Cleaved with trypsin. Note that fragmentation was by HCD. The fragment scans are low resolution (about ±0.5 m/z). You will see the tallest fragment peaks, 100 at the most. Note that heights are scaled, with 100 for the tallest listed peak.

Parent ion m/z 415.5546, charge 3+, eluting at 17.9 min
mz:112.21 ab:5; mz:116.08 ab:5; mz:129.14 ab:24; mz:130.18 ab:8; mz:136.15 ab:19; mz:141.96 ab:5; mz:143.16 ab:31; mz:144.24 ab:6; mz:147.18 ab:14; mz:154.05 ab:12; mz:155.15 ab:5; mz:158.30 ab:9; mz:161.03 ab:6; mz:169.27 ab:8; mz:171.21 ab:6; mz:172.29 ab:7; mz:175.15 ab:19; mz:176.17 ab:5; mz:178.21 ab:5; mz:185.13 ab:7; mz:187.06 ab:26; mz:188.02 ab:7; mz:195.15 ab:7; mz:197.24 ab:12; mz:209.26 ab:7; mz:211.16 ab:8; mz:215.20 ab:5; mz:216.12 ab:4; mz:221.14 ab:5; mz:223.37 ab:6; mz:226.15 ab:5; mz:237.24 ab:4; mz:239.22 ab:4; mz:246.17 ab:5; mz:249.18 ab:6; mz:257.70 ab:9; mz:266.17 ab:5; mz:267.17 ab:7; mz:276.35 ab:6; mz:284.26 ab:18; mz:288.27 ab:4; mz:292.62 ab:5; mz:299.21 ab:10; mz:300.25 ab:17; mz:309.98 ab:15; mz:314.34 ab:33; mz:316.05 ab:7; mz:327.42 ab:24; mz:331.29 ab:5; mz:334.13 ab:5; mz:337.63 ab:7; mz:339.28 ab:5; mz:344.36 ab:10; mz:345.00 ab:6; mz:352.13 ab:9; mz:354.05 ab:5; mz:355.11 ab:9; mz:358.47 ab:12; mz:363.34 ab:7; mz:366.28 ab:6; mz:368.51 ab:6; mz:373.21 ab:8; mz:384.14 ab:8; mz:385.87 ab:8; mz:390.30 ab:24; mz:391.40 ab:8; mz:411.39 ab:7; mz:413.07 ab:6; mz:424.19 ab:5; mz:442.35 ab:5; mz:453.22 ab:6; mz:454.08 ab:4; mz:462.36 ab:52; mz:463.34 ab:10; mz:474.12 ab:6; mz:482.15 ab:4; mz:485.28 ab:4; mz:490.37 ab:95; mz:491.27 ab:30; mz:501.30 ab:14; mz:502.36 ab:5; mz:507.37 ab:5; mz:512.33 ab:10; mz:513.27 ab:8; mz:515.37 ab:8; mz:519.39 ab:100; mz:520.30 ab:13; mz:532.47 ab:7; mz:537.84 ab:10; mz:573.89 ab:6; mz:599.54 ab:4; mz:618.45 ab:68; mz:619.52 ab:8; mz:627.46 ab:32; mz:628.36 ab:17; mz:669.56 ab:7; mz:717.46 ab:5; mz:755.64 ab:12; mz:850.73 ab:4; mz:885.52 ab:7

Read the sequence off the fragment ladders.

Precursor m/z = 415.5546, charge = 3+, neutral mass = 1243.642 Da.

y-ion ladder, read starting at the C-terminus, from H2O plus a proton (19.018):
y1 175.15: +156.13 = R
y2 276.35: +101.20 = T
y3 390.30: +113.95 = N
y4 519.39: +129.09 = E
y5 618.45: +99.06 = V
y6 755.64: +137.19 = H
Last y ion to MH+: 489.01 = a stretch of undetermined residues

b series, N-terminal residue first, counted from a proton (1.007):
b 327.42: +326.41 = perhaps Y + Y
b 490.37: +162.95 = Y
b 627.46: +137.09 = H

Reading, N- to C-terminus: <326.41>YHVENTR (unresolved stretches are given as masses).

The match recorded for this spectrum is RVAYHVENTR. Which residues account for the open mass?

Gap 326.41 -> RVA (326.207)
Calculated mass 1243.642 Da; observed 1243.642 Da.

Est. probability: 0.99
Peak annotations:
y1	175.15
y2	276.35
y3	390.30
y4	519.39
y5	618.45
y5^2	309.98
y6	755.64
b3	327.42
b4	490.37
b5	627.46
b5^2	314.34
y4-18	501.30
b2-17	239.22
a4	462.36
imm(Y)	136.15
y3 isotope	391.40
b4 isotope	491.27
y4 isotope	520.30
y5 isotope	619.52
b5 isotope	628.36